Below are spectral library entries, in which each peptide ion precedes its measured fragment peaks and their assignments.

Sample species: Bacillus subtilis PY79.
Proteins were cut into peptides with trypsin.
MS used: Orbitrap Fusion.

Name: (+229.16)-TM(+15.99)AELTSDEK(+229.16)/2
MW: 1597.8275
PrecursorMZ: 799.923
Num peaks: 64
173.056 26
175.119 46
176.160 51
188.160 38
230.078 46
230.171 274 intact tag
247.198 28
259.267 999
287.193 16
303.224 72 a1
331.219 68 b1
376.277 86 y1
386.262 16
414.257 43 b2-CH4SO
456.263 16
457.299 18
485.294 39 b3-CH4SO
487.310 19 y2-H2O
505.320 164 y2
586.342 39
614.337 132 b4-CH4SO
620.348 35 y3
678.336 22 b4
699.427 18
707.380 68 y4
727.422 67 b5-CH4SO
758.920 32
765.449 24
767.925 281 p-CH4SO^2+
778.398 84
782.475 58
791.389 70
792.414 19
808.428 79 y5
828.470 39 b6-CH4SO
894.488 22
911.518 18
915.498 16 b7-CH4SO
921.513 58 y6
1030.529 110 b8-CH4SO
1040.561 51
1050.555 36 y7
1119.577 16
1121.592 43 y8
1159.573 23 b9-CH4SO
1177.584 22
1178.613 150
1204.629 62 y9-CH4SO
1239.608 19
1256.636 72
1268.614 17
1305.676 36
1358.704 22
1359.696 42
1376.710 259
1380.638 27
1397.653 75
1406.617 28
1423.636 92
1426.744 38
1440.685 33
1448.805 21
1490.816 35
1537.777 31
ID confidence: secure

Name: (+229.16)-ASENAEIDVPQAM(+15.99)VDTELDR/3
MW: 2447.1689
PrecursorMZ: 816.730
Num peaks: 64
101.071 36 immonium Q
102.055 53 immonium E
110.072 80
115.087 49
120.081 52
136.076 78
138.055 43
173.056 36
175.120 207 y1
176.160 39
188.160 35
198.124 27
226.119 110
229.119 37
230.171 318 intact tag
248.182 53
259.267 999
273.213 27 a1
297.157 71 int(PQA)
301.116 54
301.209 63 b1
315.178 35
376.277 224
388.241 47 b2
393.250 30
400.185 36
401.272 47
403.232 36 y3
432.222 36
433.299 38
447.314 96
475.346 42
517.284 115 b3
560.399 36
601.344 95
631.327 255 b4
633.323 344 y5
644.379 37
659.468 31
674.369 74 a5
702.364 205 b5
728.272 30
731.323 28 y6-NH3
748.350 189 y6
772.410 34
803.412 81 a6
831.407 408 b6
847.419 54 y7
892.437 28
904.539 28
930.456 48 y8-CH4SO
944.490 54 b7
994.449 30 y8
1001.491 122 y9-CH4SO
1041.507 39 b8-H2O
1059.518 536 b8
1065.490 45 y9
1158.584 43 b9
1226.604 217 y11-CH4SO
1290.600 32 y11
1473.754 37
1474.757 41
1475.723 41
1631.863 454
ID confidence: secure

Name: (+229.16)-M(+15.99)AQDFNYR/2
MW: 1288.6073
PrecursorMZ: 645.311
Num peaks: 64
110.072 16
120.081 74 immonium F
136.076 60 immonium Y
158.093 35 y1-NH3
175.119 107 y1
176.160 34
188.160 33
206.093 18
230.171 272 intact tag
248.181 18
250.119 14
259.265 999
260.205 21
262.119 21
285.213 32
313.208 38
315.169 25
321.157 51 y2-NH3
330.235 16
338.183 33 y2
353.158 32
376.277 158
384.245 38 b2-CH4SO
392.194 14
405.359 26
418.173 15
435.200 29 y3-NH3
447.314 42
464.272 19
475.345 18
512.304 48 b3-CH4SO
533.269 22
570.787 98
582.269 25 y4-NH3
599.295 277 y4
610.305 16
613.313 491 p-CH4SO^2+
627.332 285 b4-CH4SO
634.317 29
637.801 21
691.341 69
714.322 28 y5
746.406 14
760.369 21
768.332 19
774.401 63 b5-CH4SO
778.379 32
781.385 28
802.379 19
839.373 17
842.382 35 y6
860.448 21
888.443 123 b6-CH4SO
896.393 17 y7-NH3
911.402 71
913.418 172 y7
968.423 33
982.434 14
996.455 90
1023.506 14
1050.466 118
1067.486 459
1131.623 29
1154.580 23
ID confidence: secure

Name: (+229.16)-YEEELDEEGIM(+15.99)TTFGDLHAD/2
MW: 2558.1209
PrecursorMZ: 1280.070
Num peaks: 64
110.071 713 immonium H
120.081 67 immonium F
150.090 58
150.100 49
150.120 57
166.061 46
175.119 40
176.160 64
181.109 132 int(HA-CO)
185.092 53
188.160 66
201.123 41
209.103 287 int(HA)
223.156 47 int(LH-CO)
230.170 520 intact tag
234.124 55
239.114 38
241.082 51 int(EE-H2O)
245.077 48 int(DE)
251.151 185 int(LH)
259.092 34 int(EE)
259.269 999
267.109 67
288.083 41
306.120 45
316.115 38 int(EEG)
320.125 100 int(FGD)
322.188 69 int(LHA)
324.131 38 y3-H2O
342.141 442 y3
362.183 43
365.239 164 a1
376.276 147
393.235 177 b1
395.205 66
421.170 36 int(TFGD)
423.199 43 int(GDLH)
433.299 45
444.172 39
455.225 61 y4
463.230 35
489.361 54
494.282 74 a2
504.335 44
522.277 252 b2
560.399 42
570.264 60
623.326 123 a3
627.276 38 y6
651.321 256 b3
752.367 133 a4
774.343 57 y7
780.364 540 b4
865.455 64 a5
893.447 255 b5
1008.475 667 b6
1109.527 69 a7
1137.516 382 b7
1238.569 47 a8
1266.560 207 b8
1323.582 370 b9
1409.674 145
1436.673 38 b10
1437.664 151
ID confidence: secure